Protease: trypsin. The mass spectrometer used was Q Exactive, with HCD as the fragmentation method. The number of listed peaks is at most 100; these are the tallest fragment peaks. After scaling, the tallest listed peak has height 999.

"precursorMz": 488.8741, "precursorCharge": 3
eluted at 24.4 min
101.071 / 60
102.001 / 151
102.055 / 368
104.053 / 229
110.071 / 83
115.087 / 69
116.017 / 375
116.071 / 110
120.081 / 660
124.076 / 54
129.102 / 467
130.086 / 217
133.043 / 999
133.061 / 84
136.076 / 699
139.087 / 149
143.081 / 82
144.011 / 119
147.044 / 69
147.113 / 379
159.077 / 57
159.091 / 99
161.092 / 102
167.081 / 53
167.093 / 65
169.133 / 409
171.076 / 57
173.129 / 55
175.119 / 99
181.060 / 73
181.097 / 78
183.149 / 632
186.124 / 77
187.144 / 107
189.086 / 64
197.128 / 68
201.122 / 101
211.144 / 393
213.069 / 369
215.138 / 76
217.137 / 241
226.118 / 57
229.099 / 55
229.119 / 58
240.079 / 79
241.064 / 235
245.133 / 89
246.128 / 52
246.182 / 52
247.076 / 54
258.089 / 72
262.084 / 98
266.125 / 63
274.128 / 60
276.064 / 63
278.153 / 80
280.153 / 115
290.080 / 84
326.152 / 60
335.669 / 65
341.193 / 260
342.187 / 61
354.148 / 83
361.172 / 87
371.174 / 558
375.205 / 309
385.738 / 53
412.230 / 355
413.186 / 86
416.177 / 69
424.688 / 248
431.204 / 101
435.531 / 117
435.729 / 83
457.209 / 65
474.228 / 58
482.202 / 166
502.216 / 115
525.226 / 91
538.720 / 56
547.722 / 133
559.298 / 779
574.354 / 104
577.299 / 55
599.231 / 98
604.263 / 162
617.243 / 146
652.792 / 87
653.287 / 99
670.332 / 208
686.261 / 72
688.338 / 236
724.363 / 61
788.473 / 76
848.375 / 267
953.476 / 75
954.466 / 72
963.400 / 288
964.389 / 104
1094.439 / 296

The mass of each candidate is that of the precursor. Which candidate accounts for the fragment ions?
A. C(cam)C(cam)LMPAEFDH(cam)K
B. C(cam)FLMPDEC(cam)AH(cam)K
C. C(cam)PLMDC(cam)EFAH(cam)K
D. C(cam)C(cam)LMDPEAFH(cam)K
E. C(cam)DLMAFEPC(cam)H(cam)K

C = C(cam)PLMDC(cam)EFAH(cam)K. The matched b and y ions number 3 for A, 4 for B, 18 for C, 6 for D and 5 for E.

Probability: 90%
Assigned peaks:
imm(E): 102.06
imm(M): 104.05
imm(H): 110.07
imm(F): 120.08
y1-H2O: 129.10
y1-NH3: 130.09
a1: 133.04
y1: 147.11
internal PL-CO: 183.15
internal PL: 211.14
internal LM-CO: 217.14
b2-H2O: 240.08
internal LM: 245.13
internal MD: 247.08
b2: 258.09
internal C(cam)E-CO: 262.08
internal AH(cam): 266.13
internal DC(cam): 276.06
y4++: 280.15
internal C(cam)E: 290.08
y5-H2O++: 335.67
y2: 341.19
b3: 371.17
y3: 412.23
y6-NH3++: 416.18
y6++: 424.69
y10+++: 435.53
internal PLMD: 457.21
y7++: 482.20
b4: 502.22
y8-H2O++: 538.72
y8++: 547.72
y4: 559.30
b5-H2O: 599.23
y9++: 604.26
b5: 617.24
y10++: 652.79
y10++ isotope: 653.29
y5-H2O: 670.33
y5: 688.34
y6: 848.38
y7: 963.40
y8: 1094.44